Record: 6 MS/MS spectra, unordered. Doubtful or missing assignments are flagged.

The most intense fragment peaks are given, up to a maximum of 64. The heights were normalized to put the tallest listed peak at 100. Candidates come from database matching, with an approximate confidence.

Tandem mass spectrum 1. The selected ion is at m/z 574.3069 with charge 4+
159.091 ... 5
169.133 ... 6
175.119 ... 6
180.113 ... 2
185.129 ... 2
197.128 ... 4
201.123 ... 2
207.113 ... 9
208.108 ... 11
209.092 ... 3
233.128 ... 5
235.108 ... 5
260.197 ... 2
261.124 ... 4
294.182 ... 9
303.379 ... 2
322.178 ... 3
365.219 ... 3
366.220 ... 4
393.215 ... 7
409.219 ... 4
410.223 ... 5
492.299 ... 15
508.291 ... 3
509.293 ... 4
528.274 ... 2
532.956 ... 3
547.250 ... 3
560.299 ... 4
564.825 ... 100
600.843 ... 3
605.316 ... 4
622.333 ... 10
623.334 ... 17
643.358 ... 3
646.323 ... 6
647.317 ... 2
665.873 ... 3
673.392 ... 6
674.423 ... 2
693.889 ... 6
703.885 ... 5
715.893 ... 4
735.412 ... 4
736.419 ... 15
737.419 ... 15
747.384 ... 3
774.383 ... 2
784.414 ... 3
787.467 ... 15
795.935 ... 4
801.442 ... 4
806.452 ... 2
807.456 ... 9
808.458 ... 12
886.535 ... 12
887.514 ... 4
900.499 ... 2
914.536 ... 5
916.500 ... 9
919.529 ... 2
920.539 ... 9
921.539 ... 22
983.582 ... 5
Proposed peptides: {"SFAM(cam)SAVITEGVKPTLSELEK": 0.20, "(cam)-SFAMSAVITEGVKPTLSELEK": 0.10, "something else": 0.70}
Positional isomers that this scan does not fully resolve.
Annotation (first sequence):
- a2+, 207.113
- b2+, 235.108
- y7++, 410.223
- y11++, 600.843
- y5+, 605.316
- y13++, 715.893
- y7-H2O+, 801.442
- y8+, 916.500

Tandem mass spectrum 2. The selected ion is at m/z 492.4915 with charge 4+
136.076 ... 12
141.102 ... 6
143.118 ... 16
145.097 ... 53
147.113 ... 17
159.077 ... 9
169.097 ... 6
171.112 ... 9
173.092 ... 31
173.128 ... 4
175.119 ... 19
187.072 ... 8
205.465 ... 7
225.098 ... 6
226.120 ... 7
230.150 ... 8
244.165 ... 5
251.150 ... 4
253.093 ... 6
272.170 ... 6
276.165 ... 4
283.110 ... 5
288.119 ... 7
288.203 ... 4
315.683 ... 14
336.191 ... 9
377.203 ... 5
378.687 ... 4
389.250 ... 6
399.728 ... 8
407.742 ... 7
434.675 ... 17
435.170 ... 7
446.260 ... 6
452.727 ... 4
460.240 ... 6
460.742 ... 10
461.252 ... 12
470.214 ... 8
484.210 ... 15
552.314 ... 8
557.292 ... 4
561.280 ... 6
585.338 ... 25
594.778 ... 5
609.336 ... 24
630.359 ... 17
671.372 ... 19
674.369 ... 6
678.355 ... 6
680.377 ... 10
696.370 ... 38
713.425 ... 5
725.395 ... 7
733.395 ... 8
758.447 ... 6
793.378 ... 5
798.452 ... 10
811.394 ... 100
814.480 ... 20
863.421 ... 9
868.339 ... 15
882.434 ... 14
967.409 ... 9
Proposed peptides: {"KGHEEN(deam)GDVVTEPQVAEK": 0.60, "something else": 0.40}
Annotation:
- y1+, 147.113
- b2-NH3+, 169.097
- y6++, 336.191
- b8++, 434.675
- y4+, 446.260
- b9++, 484.210
- y5-NH3+, 557.292
- y6+, 671.372
- b8+, 868.339
- b9+, 967.409

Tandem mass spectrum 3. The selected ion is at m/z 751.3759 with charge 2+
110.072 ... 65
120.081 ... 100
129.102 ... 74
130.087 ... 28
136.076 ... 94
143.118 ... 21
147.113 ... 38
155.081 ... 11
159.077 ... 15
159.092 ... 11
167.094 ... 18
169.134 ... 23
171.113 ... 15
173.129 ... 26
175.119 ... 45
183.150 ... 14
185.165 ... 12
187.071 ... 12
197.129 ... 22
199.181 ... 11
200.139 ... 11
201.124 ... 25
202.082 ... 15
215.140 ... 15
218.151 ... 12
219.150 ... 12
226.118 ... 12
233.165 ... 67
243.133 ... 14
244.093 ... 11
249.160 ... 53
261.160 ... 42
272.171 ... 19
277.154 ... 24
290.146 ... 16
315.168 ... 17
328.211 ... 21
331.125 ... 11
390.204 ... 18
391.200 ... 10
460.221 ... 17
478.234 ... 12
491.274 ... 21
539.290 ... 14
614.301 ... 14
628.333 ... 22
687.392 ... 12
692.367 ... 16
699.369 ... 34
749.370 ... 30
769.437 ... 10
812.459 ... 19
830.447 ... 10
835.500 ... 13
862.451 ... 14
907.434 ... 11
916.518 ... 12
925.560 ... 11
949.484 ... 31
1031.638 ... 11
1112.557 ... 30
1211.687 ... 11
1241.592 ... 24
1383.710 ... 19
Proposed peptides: {"FLEYSISDE(cam)ITK": 0.50, "FLEYSISD(cam)EITK": 0.20, "something else": 0.30}
Positional isomers that this scan does not fully resolve.
Annotation (first sequence):
- Imm-F, 120.081
- y1-H2O+, 129.102
- y1-NH3+, 130.087
- Imm-Y, 136.076
- y1+, 147.113
- a2+, 233.165
- b2+, 261.160
- b3+, 390.204
- y6+, 749.370
- y7+, 862.451
- y8+, 949.484
- y9+, 1112.557
- y10+, 1241.592

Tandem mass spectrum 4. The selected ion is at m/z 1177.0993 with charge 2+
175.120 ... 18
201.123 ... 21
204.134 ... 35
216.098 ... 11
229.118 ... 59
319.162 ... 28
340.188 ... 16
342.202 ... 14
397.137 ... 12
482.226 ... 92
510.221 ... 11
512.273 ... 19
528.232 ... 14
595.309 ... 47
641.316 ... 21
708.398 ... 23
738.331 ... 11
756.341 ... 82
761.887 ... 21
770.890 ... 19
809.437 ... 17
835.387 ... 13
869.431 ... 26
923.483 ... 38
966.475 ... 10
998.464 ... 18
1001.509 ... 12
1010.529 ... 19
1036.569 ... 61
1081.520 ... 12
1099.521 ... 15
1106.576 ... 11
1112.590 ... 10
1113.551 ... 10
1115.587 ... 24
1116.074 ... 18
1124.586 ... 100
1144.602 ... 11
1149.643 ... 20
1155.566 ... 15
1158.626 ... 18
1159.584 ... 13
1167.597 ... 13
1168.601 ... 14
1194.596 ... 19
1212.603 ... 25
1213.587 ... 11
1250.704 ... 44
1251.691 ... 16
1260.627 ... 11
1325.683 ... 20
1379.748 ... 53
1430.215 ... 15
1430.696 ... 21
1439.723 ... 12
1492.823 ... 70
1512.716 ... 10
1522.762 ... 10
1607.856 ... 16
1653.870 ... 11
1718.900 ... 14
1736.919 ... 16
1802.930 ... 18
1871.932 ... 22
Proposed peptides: {"VELSM(cam)EDIETILNTLIYDGK": 0.70, "VELSME(cam)DIETILNTLIYDGK": 0.05, "something else": 0.25}
Positional isomers that this scan does not fully resolve.
Annotation (first sequence):
- a2+, 201.123
- y2+, 204.134
- internal NT, 216.098
- b2+, 229.118
- y3+, 319.162
- b3+, 342.202
- y4+, 482.226
- y5+, 595.309
- y6+, 708.398
- y7+, 809.437
- y8+, 923.483
- y9+, 1036.569
- y10+, 1149.643
- y11+, 1250.704
- y12+, 1379.748
- b12+, 1430.696
- y13+, 1492.823
- y14+, 1607.856
- y15-H2O+, 1718.900

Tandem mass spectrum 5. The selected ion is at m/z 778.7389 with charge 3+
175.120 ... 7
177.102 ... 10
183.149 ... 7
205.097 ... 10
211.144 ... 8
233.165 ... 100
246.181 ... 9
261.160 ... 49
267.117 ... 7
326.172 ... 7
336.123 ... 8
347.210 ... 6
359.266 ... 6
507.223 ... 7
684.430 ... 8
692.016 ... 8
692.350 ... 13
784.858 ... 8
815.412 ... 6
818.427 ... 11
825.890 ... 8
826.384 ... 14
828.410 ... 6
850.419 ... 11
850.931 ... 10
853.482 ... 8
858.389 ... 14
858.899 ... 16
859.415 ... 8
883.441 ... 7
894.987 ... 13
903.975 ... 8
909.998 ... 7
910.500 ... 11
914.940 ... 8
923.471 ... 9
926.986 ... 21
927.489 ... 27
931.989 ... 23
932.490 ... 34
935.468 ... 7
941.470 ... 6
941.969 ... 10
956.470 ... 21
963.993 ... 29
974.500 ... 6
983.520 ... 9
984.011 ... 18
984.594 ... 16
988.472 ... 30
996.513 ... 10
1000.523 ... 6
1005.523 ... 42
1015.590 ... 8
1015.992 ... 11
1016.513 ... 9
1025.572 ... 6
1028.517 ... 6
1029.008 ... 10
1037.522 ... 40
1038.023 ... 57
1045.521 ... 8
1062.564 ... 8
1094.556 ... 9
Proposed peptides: unknown

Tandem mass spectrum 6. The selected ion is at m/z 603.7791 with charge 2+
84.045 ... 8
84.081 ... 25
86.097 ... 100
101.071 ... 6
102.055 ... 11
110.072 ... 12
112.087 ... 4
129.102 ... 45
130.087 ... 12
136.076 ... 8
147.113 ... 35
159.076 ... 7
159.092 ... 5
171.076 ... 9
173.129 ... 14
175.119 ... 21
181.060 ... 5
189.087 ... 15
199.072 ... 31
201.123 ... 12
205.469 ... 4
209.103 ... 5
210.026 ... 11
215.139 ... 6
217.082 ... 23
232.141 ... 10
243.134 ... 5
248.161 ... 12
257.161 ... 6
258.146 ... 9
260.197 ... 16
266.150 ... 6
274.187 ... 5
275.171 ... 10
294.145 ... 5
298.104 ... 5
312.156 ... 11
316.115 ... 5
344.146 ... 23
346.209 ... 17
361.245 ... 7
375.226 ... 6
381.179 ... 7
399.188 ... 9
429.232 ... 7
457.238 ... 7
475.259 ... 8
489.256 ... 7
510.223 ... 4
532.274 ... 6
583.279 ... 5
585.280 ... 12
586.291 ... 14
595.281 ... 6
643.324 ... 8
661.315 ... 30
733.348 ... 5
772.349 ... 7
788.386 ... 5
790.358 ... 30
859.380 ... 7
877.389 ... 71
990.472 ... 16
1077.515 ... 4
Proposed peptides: {"ESLSEEE(cam)AQK": 0.40, "ESLSEE(cam)EAQK": 0.35, "something else": 0.25}
Positional isomers that this scan does not fully resolve.
Annotation (first sequence):
- Imm-E-H2O, 84.045
- Imm-K-NH3, 84.081
- Imm-L/I, 86.097
- Imm-Q, 101.071
- a1+, 102.055
- y1-H2O+, 129.102
- y1-NH3+, 130.087
- y1+, 147.113
- internal SL-CO, 173.129
- a2+, 189.087
- b2-H2O+, 199.072
- internal SL, 201.123
- b2+, 217.082
- y2-H2O+, 257.161
- y2-NH3+, 258.146
- y2+, 275.171
- internal EE(cam)-H2O, 298.104
- b3-H2O+, 312.156
- internal EE(cam), 316.115
- y3+, 346.209
- b4-H2O+, 399.188
- y4+, 532.274
- y5+, 661.315
- y6-H2O+, 772.349
- y6+, 790.358
- y7-H2O+, 859.380
- y7+, 877.389
- y8+, 990.472
- y9+, 1077.515

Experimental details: Species sampled: Homo sapiens. Conditions of this sample: material: cells; extract: anti-Flag immunoprecipitation. The proteins were cleaved with trypsin. The instrument in this experiment was Q Exactive HF; ions were fragmented by HCD.